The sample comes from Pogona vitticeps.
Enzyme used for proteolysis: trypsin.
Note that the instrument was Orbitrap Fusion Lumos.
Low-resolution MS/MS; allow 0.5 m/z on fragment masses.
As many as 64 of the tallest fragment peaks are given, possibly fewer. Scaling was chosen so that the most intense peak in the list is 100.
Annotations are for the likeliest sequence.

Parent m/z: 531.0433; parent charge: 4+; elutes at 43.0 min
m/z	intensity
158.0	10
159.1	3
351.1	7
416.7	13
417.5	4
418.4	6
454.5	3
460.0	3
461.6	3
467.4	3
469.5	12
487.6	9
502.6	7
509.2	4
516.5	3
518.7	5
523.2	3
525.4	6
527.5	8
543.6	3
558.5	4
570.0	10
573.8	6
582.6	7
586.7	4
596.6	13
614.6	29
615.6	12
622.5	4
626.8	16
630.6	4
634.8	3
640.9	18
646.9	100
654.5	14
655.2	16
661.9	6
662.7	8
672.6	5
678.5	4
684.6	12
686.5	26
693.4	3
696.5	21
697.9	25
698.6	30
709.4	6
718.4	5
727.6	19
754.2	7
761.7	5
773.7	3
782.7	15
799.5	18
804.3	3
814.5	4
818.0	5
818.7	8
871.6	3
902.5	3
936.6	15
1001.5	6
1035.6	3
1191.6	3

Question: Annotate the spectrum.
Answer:
487.6 y5
558.5 y6 +A
686.5 y8 +AG
799.5 y9 +L
936.6 y10 +H
518.7 y11^2 +V
582.6 y12^2 +Q
654.5 y14^2 +GS
697.9 y15^2 +S
527.5 b5
614.6 b6 +S
727.6 b7 +L
814.5 b8 +S
871.6 b9 +G
754.2 b15^2
782.7 b16^2 +G
596.6 b6-H2O

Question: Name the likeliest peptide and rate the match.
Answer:
1. AIVRSSLSGSQVHLAGAAGSPR - very strong

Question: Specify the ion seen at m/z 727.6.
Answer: The m/z 727.6 peak is b7, meaning the first 7 residues (AIVRSSL), charge 1+.